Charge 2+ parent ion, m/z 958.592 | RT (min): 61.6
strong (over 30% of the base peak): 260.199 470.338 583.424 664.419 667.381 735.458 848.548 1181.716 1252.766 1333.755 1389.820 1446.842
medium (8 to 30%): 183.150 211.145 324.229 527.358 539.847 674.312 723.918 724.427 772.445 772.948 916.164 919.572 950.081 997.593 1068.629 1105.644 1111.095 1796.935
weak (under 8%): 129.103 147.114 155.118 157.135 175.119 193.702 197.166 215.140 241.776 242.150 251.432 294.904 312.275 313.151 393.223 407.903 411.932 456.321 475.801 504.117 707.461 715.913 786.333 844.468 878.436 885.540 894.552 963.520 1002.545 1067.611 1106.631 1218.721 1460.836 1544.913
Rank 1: KTLLAHAIAGELDLPILK
Chance of being right: 0.99
Modified residues: none
Theoretical neutral mass: 1915.1506 Da
Bonds covered: 14 of 17
Organism: Homo sapiens
Neutral mass: 1915.169 Da
Peak identities: 470.338 -> y4; 583.424 -> y5; 1446.842 -> b14; 664.419 -> b6; 1333.755 -> b13; 667.381 -> b13++; 735.458 -> b7; 1252.766 -> y12; 1389.820 -> y13; 260.199 -> y2; 1181.716 -> y11; 848.548 -> b8; 1068.629 -> y10; 772.948 -> b15++ M+1; 772.445 -> b15++; 527.358 -> b5; 919.572 -> b9; 997.593 -> y9; 211.145 -> internal-LP; 723.918 -> b14++; 183.150 -> internal-LP-CO; 950.081 -> precursor-NH3++; 1105.644 -> b11; 324.229 -> internal-LPI; 894.552 -> y17++; 215.140 -> internal-TL; 1218.721 -> b12; 1460.836 -> y14; 129.103 -> y1-H2O; 707.461 -> a7; 885.540 -> b17++; 242.150 -> internal-IAG; 147.114 -> y1; 456.321 -> b4

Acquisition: Origin (species): Homo sapiens. The technique used to fragment the peptides was HCD.